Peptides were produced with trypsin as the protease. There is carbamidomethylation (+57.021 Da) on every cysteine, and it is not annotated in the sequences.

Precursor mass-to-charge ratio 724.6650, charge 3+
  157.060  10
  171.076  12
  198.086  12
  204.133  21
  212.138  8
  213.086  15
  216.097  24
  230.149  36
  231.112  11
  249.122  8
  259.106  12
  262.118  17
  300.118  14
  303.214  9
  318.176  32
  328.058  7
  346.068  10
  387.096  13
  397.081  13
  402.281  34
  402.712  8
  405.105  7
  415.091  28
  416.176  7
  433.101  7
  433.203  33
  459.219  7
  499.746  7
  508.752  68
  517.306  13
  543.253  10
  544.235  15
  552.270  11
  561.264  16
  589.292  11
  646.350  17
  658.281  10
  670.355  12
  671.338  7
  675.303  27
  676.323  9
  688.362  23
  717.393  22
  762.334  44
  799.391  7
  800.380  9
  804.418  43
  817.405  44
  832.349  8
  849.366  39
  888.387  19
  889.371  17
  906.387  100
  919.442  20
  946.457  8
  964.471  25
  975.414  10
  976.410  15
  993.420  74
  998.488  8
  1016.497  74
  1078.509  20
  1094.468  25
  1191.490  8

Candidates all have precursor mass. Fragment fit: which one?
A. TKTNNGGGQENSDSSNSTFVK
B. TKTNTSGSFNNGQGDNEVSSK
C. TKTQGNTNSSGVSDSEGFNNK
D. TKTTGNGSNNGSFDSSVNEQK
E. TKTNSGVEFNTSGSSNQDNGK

Option: E; peptide: TKTNSGVEFNTSGSSNQDNGK. Compare the matched b and y ions: 1 for A, 1 for B, 1 for C, 1 for D and 16 for E.

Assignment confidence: confident
Fragment annotation: int. TN-H2O (198.086); y2 (204.133); b2-H2O (212.138); int. TN (216.097); b2 (230.149); int. FN (262.118); y3 (318.176); y4-NH3 (416.176); y4 (433.203); y5-H2O (543.253); y5-NH3 (544.235); y5 (561.264); b6 (589.292); y6-NH3 (658.281); b7-H2O (670.355); b7-NH3 (671.338); y6 (675.303); b7 (688.362); y7 (762.334); b8-H2O (799.391); b8-NH3 (800.380); b8 (817.405); y8 (849.366); y9 (906.387); b9-H2O (946.457); b9 (964.471); y10-H2O (975.414); y10 (993.420); b10 (1078.509); y11 (1094.468); y12-NH3 (1191.490)